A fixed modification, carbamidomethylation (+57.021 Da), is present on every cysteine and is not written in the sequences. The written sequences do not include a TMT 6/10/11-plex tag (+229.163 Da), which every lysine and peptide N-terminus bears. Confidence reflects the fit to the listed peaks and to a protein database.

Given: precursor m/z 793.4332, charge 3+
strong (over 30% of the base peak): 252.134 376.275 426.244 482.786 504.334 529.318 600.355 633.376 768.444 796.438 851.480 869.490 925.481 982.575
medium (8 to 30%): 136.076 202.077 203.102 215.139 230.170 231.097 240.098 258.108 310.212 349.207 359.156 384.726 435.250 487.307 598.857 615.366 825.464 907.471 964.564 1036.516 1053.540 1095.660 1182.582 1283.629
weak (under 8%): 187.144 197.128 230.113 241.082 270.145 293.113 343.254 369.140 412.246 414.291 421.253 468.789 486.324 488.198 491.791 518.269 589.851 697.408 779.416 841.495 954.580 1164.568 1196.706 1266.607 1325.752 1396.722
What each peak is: 136.08: imm. Y; 187.14: internal TL-CO; 197.13: internal TL-H2O; 203.10: internal TE-CO; 215.14: internal TL; 230.11: internal EQ-CO; 230.17: whole tag; 231.10: internal TE; 240.10: internal EQ-H2O; 252.13: internal PAT-H2O; 258.11: internal EQ; 270.15: internal PAT; 293.11: internal EY; 343.25: b1; 359.16: internal TEQ; 376.28: y1; 414.29: b2; 486.32: y2-H2O; 487.31: y2-NH3; 488.20: internal TEQE; 504.33: y2; 518.27: y6-H2O++; 529.32: b3; 600.36: b4; 615.37: y3-H2O; 633.38: y3; 697.41: b5; 768.44: b6; 779.42: y4-NH3; 796.44: y4; 841.50: a7; 851.48: b7-H2O; 869.49: b7; 907.47: y5-H2O; 925.48: y5; 954.58: a8; 964.56: b8-H2O; 982.58: b8; 1036.52: y6-NH3; 1053.54: y6; 1095.66: b9; 1164.57: y7-H2O; 1182.58: y7; 1196.71: b10; 1266.61: y8-NH3; 1283.63: y8; 1325.75: b11; 1396.72: y9
Call: LADAPATLITEQEYEQK, firm, 99%
Modified residues: only the fixed ones; Elemental formula: C100[13C]8H174N22[15N]2O35; Monoisotopic mass: 2377.2783 Da; Matched intensity: 84%; Cleavages seen: 16 of 16; Source protein: Uncharacterized protein (EU348_11330, A0A411DTV8); Position in protein: 59-75; Neutral mass: 2377.278 Da

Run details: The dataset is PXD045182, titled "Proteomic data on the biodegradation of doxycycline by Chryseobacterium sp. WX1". The biological material was derived from Chryseobacterium sp. P567. Recorded for this sample: strain: WX1; material: cells; time: 24 h; medium: doxycycline degradation medium. The peptides come from proteins digested with trypsin. Run on Orbitrap Exploris 480, fragmented with HCD.